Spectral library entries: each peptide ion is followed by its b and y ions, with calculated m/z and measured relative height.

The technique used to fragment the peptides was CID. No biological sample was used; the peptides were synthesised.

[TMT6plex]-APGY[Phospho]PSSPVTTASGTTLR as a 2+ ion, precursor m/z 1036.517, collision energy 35
301.207,29 [b1] 389.251,3 [y3] 398.260,18 [b2] 454.246,1 [y9^2]
455.282,5 [b3] 490.298,2 [y4] 547.320,8 [y5] 634.352,14 [y6]
687.865,4 [y14^2] 698.311,36 [b4] 705.389,18 [y7] 806.437,17 [y8]
809.380,3 [y15^2] 837.890,14 [y16^2] 882.396,4 [b6] 886.417,78 [y17^2]
907.484,26 [y9] 969.428,16 [b7] 1006.553,16 [y10] 1066.481,2 [b8]
1103.605,53 [y11] 1165.549,15 [b9] 1190.638,12 [y12] 1266.597,1 [b10]
1277.670,5 [y13] 1367.645,1 [b11] 1374.722,84 [y14] 1438.682,1 [b12]
1525.714,1 [b13] 1582.735,2 [b14] 1617.752,4 [y15] 1674.773,18 [y16]
1683.783,2 [b15] 1771.826,100 [y17] 1897.915,5 [b17]

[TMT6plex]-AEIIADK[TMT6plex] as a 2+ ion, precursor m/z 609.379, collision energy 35
301.207,11 [b1] 376.276,100 [y1] 430.250,51 [b2] 459.279,2 [y6^2]
491.303,16 [y2] 543.334,53 [b3] 562.340,44 [y3] 656.418,28 [b4]
675.424,38 [y4] 727.455,15 [b5] 788.508,34 [y5] 842.482,86 [b6]
917.551,17 [y6]

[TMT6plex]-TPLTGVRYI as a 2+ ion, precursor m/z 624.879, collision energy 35
275.671,2 [y4^2] 295.165,3 [y2] 331.218,34 [b1] 451.266,3 [y3]
459.774,2 [y8^2] 477.800,58 [b7^2] 541.355,6 [b3] 550.335,2 [y4]
559.332,14 [b8^2] 607.356,11 [y5] 642.402,8 [b4] 699.424,11 [b5]
708.404,6 [y6] 798.492,8 [b6] 821.488,3 [y7] 918.541,100 [y8]

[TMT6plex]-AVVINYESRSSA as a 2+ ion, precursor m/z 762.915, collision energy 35
301.207,24 [b1] 400.276,22 [b2] 420.220,3 [y4] 457.204,1 [y8^2]
499.344,28 [b3] 507.252,48 [y5] 563.280,4 [y10^2] 612.428,24 [b4]
631.359,34 [b9^2] 636.295,16 [y6] 674.875,17 [b10^2] 718.391,100 [b11^2]
726.471,48 [b5] 799.358,23 [y7] 889.534,19 [b6] 913.401,22 [y8]
1018.577,34 [b7] 1026.485,23 [y9] 1105.609,5 [b8] 1125.553,24 [y10]
1224.622,32 [y11]

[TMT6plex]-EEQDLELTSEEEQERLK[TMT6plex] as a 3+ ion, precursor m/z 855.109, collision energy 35
323.234,10 [y3^2] 359.213,12 [b1] 376.276,19 [y1] 451.785,13 [y5^2]
488.255,16 [b2] 489.360,19 [y2] 516.306,25 [y6^2] 580.827,21 [y7^2]
616.314,8 [b3] 645.461,6 [y3] 688.865,7 [y9^2] 731.341,65 [b4]
739.388,16 [y10^2] 774.503,3 [y4] 795.930,23 [y11^2] 844.425,9 [b5]
860.452,2 [y12^2] 902.562,4 [y5] 916.994,100 [y13^2] 973.468,38 [b6]
974.507,25 [y14^2] 1031.605,4 [y6] 1037.984,30 [b15^2] 1086.552,16 [b7]
1094.526,15 [b16^2] 1103.058,29 [y16^2] 1160.647,4 [y7] 1187.599,11 [b8]
1274.631,2 [b9] 1289.690,2 [y8] 1376.722,6 [y9] 1403.674,8 [b10]
1477.770,3 [y10] 1532.717,8 [b11] 1590.854,3 [y11] 1661.759,7 [b12]
1719.896,1 [y12] 1918.860,3 [b14]

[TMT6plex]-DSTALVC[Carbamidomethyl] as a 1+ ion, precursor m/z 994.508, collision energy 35
345.197,5 [b1] 432.229,4 [b2] 533.277,12 [b3] 604.314,42 [b4]
717.398,100 [b5] 816.466,99 [b6]

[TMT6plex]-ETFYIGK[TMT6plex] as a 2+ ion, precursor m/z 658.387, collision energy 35
359.213,47 [b1] 376.276,19 [y1] 433.297,100 [y2] 460.260,34 [b2]
479.284,4 [y6^2] 546.381,71 [y3] 607.329,53 [b3] 709.445,70 [y4]
770.392,86 [b4] 856.513,52 [y5] 883.476,57 [b5] 940.498,15 [b6]
957.561,75 [y6]

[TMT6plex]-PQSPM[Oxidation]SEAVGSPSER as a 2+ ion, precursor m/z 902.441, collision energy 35
304.162,2 [y2] 391.194,1 [y3] 455.282,48 [b2] 488.246,52 [y4]
509.744,1 [y10^2] 542.314,87 [b3] 575.278,18 [y5] 583.261,2 [y11^2]
631.788,3 [y12^2] 632.300,65 [y6] 639.366,4 [b4] 675.304,1 [y13^2]
731.368,28 [y7] 786.402,11 [b5] 802.405,100 [y8] 873.434,23 [b6]
931.448,15 [y9] 1002.476,51 [b7] 1018.480,25 [y10] 1073.513,26 [b8]
1165.515,19 [y11] 1172.582,69 [b9] 1229.603,15 [b10] 1262.568,62 [y12]
1316.635,42 [b11] 1349.600,27 [y13] 1413.688,5 [b12] 1477.659,3 [y14]
1500.720,1 [b13] 1629.763,31 [b14]

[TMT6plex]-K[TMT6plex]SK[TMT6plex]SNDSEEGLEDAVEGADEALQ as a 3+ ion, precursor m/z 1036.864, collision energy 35
674.460,71 [b2] 703.326,21 [y7] 717.930,3 [b7^2] 782.451,11 [b8^2]
832.368,8 [y8] 846.972,32 [b9^2] 875.483,8 [b10^2] 931.437,3 [y9]
932.025,13 [b11^2] 996.546,21 [b12^2] 1002.474,5 [y10] 1054.060,95 [b13^2]
1089.578,47 [b14^2] 1139.113,100 [b15^2] 1203.634,84 [b16^2] 1232.793,18 [b5]
1267.663,42 [b18^2] 1325.177,39 [b19^2] 1347.820,8 [b6] 1389.698,34 [b20^2]
1416.649,8 [y14] 1425.216,74 [b21^2] 1481.758,53 [b22^2] 1761.766,3 [y17]

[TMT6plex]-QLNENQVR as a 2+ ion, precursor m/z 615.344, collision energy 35
175.119,7 [y1] 274.187,7 [y2] 323.169,3 [y5^2] 358.229,70 [b1]
402.246,6 [y3] 436.733,2 [y7^2] 471.313,41 [b2] 516.289,100 [y4]
585.356,42 [b3] 645.331,10 [y5] 714.398,93 [b4] 759.374,39 [y6]
828.441,28 [b5] 872.458,74 [y7] 956.500,58 [b6] 1055.568,52 [b7]

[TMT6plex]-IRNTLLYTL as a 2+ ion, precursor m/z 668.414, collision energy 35
233.150,7 [y2] 343.254,4 [b1] 357.727,3 [b4^2] 396.213,3 [y3]
414.269,9 [b5^2] 470.811,32 [b6^2] 499.355,1 [b2] 552.342,85 [b7^2]
602.866,100 [b8^2] 613.398,2 [b3] 714.446,2 [b4] 827.530,9 [b5]
940.614,33 [b6] 993.573,3 [y8] 1103.677,21 [b7] 1204.725,2 [b8]

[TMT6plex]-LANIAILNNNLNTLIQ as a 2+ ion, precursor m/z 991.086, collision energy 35
343.254,3 [b1] 414.291,3 [b2] 528.334,8 [b3] 588.335,6 [y5]
641.418,19 [b4] 712.456,31 [b5] 815.462,6 [y7] 825.540,100 [b6]
929.505,11 [y8] 938.624,64 [b7] 1043.548,28 [y9] 1052.667,19 [b8]
1156.632,50 [y10] 1166.709,14 [b9] 1269.716,11 [y11] 1280.752,8 [b10]
1340.753,8 [y12] 1393.836,22 [b11] 1507.879,8 [b12] 1608.927,8 [b13]
1722.011,25 [b14]

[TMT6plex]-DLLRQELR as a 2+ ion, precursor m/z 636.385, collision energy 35
273.156,2 [y4^2] 288.203,58 [y2] 345.197,20 [b1] 417.246,2 [y3]
458.281,4 [b2] 464.290,100 [y7^2] 492.787,4 [b6^2] 545.304,4 [y4]
549.329,8 [b7^2] 571.365,5 [b3] 701.405,2 [y5] 727.466,4 [b4]
814.489,1 [y6] 855.525,4 [b5] 927.573,15 [y7] 984.568,68 [b6]
1097.652,15 [b7]